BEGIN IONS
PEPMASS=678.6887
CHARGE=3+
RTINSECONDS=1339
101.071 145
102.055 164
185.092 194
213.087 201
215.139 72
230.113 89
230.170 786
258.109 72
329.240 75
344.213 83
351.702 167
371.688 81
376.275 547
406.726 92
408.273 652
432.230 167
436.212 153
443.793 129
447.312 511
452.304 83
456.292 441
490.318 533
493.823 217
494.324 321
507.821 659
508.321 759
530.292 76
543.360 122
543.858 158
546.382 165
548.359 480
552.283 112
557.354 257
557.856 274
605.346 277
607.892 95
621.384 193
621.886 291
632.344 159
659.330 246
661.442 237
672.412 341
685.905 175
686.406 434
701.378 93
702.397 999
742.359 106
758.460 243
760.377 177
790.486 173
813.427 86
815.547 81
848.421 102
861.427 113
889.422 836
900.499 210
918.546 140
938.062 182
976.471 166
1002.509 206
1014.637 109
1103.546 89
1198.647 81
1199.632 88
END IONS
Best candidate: (tmt)-NWETEITTQPDGGK(tmt) (99%)
Mods: a TMT 6/10/11-plex tag on the N-terminus and a TMT 6/10/11-plex tag on K14; Elemental formula: C83[13C]8H142N20[15N]2O30; Theoretical neutral mass: 2033.0471 Da; Explained intensity: 36%; Bonds covered: 11 of 13; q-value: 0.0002; Measured neutral mass: 2033.044 Da; Order not fixed by the main ion series: T8-Q9
Labelled peaks:
702.397: y5
889.422: b5
230.170: cleaved tag
376.275: y1
490.318: y3
605.346: y4
659.330: b3
1002.509: b6
760.377: b4
351.702: y5 2+
102.055: imm. E
101.071: imm. Q
861.427: a5
406.726: y6-H2O 2+
1103.546: b7
813.427: y6-NH3
344.213: b1
530.292: b2
Probable co-eluting peptide: (tmt)-K(tmt)LDAQVQELTAK(tmt)/3 at m/z 677.75, with y2 447.312, y3 548.359, y4 661.442, y5 790.486, y6 918.546, b5 1014.637

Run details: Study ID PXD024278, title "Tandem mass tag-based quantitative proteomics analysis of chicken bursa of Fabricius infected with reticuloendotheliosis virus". Sample from Gallus gallus. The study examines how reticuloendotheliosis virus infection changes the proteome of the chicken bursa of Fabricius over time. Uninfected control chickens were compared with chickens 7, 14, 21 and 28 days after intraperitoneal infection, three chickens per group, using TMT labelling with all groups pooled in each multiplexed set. Recorded for this sample: strain: specific-pathogen-free chicken; material: bursa of Fabricius; fraction: 5. Proteolysis was carried out with trypsin. The mass spectrometer used was Q Exactive Plus, with HCD as the fragmentation method.